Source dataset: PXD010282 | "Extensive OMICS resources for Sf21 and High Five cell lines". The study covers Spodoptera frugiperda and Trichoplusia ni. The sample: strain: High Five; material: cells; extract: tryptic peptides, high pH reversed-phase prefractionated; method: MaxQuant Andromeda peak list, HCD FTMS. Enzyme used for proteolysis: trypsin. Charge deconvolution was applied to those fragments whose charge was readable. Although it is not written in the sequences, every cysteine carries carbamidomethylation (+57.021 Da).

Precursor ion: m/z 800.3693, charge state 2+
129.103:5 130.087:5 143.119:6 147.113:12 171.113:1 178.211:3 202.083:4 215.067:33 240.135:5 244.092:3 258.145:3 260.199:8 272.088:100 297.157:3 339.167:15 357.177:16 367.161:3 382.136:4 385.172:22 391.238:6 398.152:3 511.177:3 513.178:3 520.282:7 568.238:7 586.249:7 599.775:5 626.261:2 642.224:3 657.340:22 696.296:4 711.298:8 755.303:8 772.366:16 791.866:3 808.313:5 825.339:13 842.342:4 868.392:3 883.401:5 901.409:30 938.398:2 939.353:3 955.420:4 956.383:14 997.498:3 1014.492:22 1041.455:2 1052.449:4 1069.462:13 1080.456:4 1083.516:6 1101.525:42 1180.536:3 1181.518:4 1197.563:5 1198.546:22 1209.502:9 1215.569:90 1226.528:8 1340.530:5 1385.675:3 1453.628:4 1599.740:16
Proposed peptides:
  (ac)-GDGINSLEDHEMLK (confidence 99%)
Formula: C66H106N18O26S
Theoretical neutral mass: 1598.7246 Da
Precursor mass error: -0.4 ppm
Matched intensity: 79%
Protein: NCK-interacting protein with SH3 domain isoform X1 (LOC113505827, A0A7E5WUF3)
Protein positions: 2-15
Species: Trichoplusia ni
Fragment assignments: 147.113 -> y1 +K, 260.199 -> y2 +L, 391.238 -> y3 +M, 520.282 -> y4 +E, 657.340 -> y5 +H, 772.366 -> y6 +D, 901.409 -> y7 +E, 1014.492 -> y8 +L, 1101.525 -> y9 +S, 1215.569 -> y10 +N, 1385.675 -> y12 +GI, 215.067 -> b2 +(ac)-GD, 272.088 -> b3 +G, 385.172 -> b4 +I, 586.249 -> b6 +NS, 1080.456 -> b10, 1209.502 -> b11 +E, 1453.628 -> b13 +ML, 129.103 -> y1-H2O, 130.087 -> y1-NH3, 883.401 -> y7-H2O, 1083.516 -> y9-H2O, 1197.563 -> y10-H2O, 1198.546 -> y10-NH3, 599.775 -> y10-NH3^2+, 367.161 -> b4-H2O, 568.238 -> b6-H2O, 244.092 -> a3, 357.177 -> a4, 1599.740 -> precursor, 143.119 -> internal GI-CO, 171.113 -> internal GI, 202.083 -> internal NS, 382.136 -> internal EDH, 398.152 -> internal HEM, 511.177 -> internal EDHE, 513.178 -> internal DHEM